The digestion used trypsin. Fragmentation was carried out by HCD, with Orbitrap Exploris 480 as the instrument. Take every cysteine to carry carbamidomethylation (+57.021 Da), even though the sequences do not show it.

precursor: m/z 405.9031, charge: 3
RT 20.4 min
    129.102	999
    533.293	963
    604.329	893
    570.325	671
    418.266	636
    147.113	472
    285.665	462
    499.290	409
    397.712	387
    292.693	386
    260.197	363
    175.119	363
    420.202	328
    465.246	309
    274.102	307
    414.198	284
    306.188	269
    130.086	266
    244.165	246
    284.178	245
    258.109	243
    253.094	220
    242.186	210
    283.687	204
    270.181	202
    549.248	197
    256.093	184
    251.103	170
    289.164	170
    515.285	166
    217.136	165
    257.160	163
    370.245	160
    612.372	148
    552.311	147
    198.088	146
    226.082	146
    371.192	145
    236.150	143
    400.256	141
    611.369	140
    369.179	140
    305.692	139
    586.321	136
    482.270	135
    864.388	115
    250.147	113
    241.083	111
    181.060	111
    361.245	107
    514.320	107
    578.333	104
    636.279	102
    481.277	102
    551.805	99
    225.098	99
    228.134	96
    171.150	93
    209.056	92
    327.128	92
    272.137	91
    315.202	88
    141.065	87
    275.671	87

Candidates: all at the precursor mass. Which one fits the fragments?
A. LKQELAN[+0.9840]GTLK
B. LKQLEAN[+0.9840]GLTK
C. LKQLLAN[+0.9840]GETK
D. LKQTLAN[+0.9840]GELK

A. How many b and y ions match? 12 for A, 9 for B, 5 for C and 7 for D.

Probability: 99%
Peak assignments:
* 129.102 = y1-H2O
* 130.086 = y1-NH3
* 147.113 = y1
* 242.186 = b2
* 250.147 = b4(2+)
* 256.093 = N[+0.9840]GT-H2O internal
* 260.197 = y2
* 274.102 = N[+0.9840]GT internal
* 361.245 = y3
* 370.245 = b3
* 371.192 = QEL internal
* 400.256 = y4-H2O
* 418.266 = y4
* 481.277 = b4-H2O
* 499.290 = b4
* 515.285 = y5-H2O
* 533.293 = y5
* 551.805 = y10(2+)
* 586.321 = y6-H2O
* 604.329 = y6
* 612.372 = b5